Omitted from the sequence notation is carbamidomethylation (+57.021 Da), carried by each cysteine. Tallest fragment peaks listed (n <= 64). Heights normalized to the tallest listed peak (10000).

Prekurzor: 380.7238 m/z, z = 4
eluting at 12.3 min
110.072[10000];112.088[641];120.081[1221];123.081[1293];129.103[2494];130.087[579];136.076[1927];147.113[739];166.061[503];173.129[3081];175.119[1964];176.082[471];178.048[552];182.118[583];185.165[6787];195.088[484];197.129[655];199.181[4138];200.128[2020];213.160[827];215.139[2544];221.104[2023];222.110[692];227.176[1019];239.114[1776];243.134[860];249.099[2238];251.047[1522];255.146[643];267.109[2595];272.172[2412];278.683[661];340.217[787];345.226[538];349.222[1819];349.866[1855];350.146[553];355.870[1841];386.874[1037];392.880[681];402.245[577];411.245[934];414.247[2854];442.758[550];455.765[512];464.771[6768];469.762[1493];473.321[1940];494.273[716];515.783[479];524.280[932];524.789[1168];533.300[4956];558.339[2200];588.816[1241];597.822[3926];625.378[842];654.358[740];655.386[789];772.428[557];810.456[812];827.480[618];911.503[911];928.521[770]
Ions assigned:
* 175.119 = y1 +R
* 272.172 = y2 +P
* 827.480 = y7
* 414.247 = y7++
* 464.771 = y8++ +T
* 533.300 = y9++ +H
* 355.870 = y9+++
* 597.822 = y10++ +E
* 654.358 = y11++ +I
* 213.160 = b2 +VI
* 255.146 = y2-NH3
* 411.245 = y3-NH3
* 625.378 = y5-NH3
* 810.456 = y7-NH3
* 911.503 = y8-NH3
* 455.765 = y8-H2O++
* 524.789 = y9-NH3++
* 588.816 = y10-H2O++
* 185.165 = a2
* 197.129 = int TL-H2O
* 199.181 = int II-CO
* 215.139 = int TL
* 221.104 = int HT-H2O
* 227.176 = int II
* 239.114 = int HT
* 243.134 = int IE
* 249.099 = int EH-H2O
* 267.109 = int EH
* 110.072 = H immonium
* 112.088 = R-NH3 immonium
Top hit: VIIEHTGQTLRPR (prob. 99%)
PTMs: none | Elemental formula: C66H114N22O19 | Calculated mass: 1518.8631 Da | Error: +2.0 ppm | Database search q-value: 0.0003 | Source protein: DNA-directed RNA polymerase subunit beta' (rpoC, A0A0K2G9J9)

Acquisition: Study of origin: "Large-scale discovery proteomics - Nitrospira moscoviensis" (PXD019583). Material from Nitrospira moscoviensis was analysed. The proteins underwent trypsin digestion. Mass spectrometer used: Q Exactive.